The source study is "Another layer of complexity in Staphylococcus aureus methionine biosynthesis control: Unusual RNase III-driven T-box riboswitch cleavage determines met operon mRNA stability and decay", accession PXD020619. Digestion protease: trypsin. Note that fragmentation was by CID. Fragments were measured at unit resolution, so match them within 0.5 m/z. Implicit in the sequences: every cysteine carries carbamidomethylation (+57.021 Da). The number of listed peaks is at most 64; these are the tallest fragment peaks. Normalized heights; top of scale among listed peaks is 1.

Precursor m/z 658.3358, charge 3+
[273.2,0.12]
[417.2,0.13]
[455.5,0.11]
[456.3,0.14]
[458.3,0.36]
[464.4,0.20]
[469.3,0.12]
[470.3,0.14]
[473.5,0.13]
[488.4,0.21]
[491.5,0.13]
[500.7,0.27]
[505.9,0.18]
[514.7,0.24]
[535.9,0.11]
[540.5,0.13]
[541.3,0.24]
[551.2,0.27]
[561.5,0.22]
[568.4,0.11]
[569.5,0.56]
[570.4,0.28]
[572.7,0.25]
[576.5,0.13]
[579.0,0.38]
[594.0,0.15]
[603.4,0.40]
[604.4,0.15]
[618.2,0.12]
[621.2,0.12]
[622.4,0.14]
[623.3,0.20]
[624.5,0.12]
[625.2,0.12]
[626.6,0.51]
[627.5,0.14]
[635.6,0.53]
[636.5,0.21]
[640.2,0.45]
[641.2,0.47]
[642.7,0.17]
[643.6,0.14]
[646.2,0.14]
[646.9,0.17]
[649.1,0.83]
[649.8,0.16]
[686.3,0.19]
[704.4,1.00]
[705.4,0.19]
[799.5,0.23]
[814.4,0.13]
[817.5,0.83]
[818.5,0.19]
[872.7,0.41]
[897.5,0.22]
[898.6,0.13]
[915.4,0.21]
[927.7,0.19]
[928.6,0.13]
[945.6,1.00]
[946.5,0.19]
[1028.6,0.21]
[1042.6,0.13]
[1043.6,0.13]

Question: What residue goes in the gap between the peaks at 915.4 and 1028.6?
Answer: They sit 113.2 apart, and that matches leucine or isoleucine (L/I) (residue mass 113.1).

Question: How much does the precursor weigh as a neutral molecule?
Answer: 1971.986 Da; that is (m/z − 1.00728) times 3.

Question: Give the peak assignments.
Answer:
| m/z | ion |
|---|---|
| 417.2 | y(3) |
| 488.4 | y(4) |
| 603.4 | y(5) |
| 704.4 | y(6) |
| 817.5 | y(7) |
| 945.6 | y(8) |
| 473.5 | y(8)++ |
| 872.7 | y(16)++ |
| 915.4 | b(9) |
| 458.3 | b(9)++ |
| 1028.6 | b(10) |
| 579.0 | b(11)++ |
| 635.6 | b(12)++ |
| 897.5 | b(9)-H2O |
| 505.9 | b(10)-H2O++ |
| 626.6 | b(12)-H2O++ |
| 470.3 | b(4)-NH3 or y(4)-H2O |
| 604.4 | y(5) M+1 |
| 705.4 | y(6) M+1 |
| 818.5 | y(7) M+1 |
| 898.6 | b(9)-H2O M+1 |
| 946.5 | y(8) M+1 |

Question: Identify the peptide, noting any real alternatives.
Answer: TQKEGAGNEIQLTDAIER (firm, 99%)